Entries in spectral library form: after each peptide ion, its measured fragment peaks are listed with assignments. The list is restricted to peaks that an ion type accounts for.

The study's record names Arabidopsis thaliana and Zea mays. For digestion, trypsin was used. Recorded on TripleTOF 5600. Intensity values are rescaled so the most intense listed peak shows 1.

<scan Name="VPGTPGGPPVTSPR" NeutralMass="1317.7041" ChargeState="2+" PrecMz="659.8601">
<mz>1219.658 1122.594 964.529 947.518 867.472 810.478 753.423 656.391 524.282 482.767 355.202 337.185 256.134</mz>
<intensity>0.24 0.26 1.00 0.06 0.37 0.13 0.29 0.08 0.05 0.21 0.11 0.05 0.13</intensity>
<assignment>"y13" "y12" "y10" "y10-NH3" "y9" "y8" "y7" "y6" "y11-H2O^2" "y10^2" "b4" "b4-H2O" "internal-PGT"</assignment>
</scan>
Confidence: 99%

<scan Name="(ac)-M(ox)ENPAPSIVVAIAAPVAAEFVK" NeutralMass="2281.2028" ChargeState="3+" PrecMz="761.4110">
<mz>1384.837 1285.729 1186.688 1150.545 1115.651 1079.516 1002.560 980.432 931.528 881.360 860.487 763.441 664.356 615.316 601.224 593.336 584.203 567.355 565.333 530.189 522.287 468.249 466.268 433.141 405.150 397.247 393.254 339.205 319.096 298.177 280.169 268.169 255.103 244.095 226.085 216.101 190.056</mz>
<intensity>0.04 0.05 0.16 0.05 0.15 0.08 0.38 0.11 0.53 0.06 1.00 0.04 0.07 0.16 0.10 0.08 0.07 0.10 0.10 0.08 0.06 0.12 0.05 0.19 0.05 0.11 0.09 0.08 0.06 0.06 0.06 0.09 0.04 0.10 0.08 0.06 0.34</intensity>
<assignment>"y14" "y13" "y12" "b11-NH3" "y11" "b10-NH3" "y10" "b9-NH3" "y9" "b8-NH3" "y8" "y7" "y6" "internal-PVAAEF" "b5" "y5" "b5-NH3" "internal-PSIVVA" "internal-PAPSIV" "b4" "y4" "internal-PVAAE" "y9^2" "b3" "a3" "internal-PSIV" "y3" "internal-AAPV" "b2" "internal-PSI" "internal-PSI-H2O" "internal-APV" "b2-CH4SO" "internal-EN" "internal-EN-H2O" "internal-EN-CO" "b1"</assignment>
</scan>
Confidence: 99%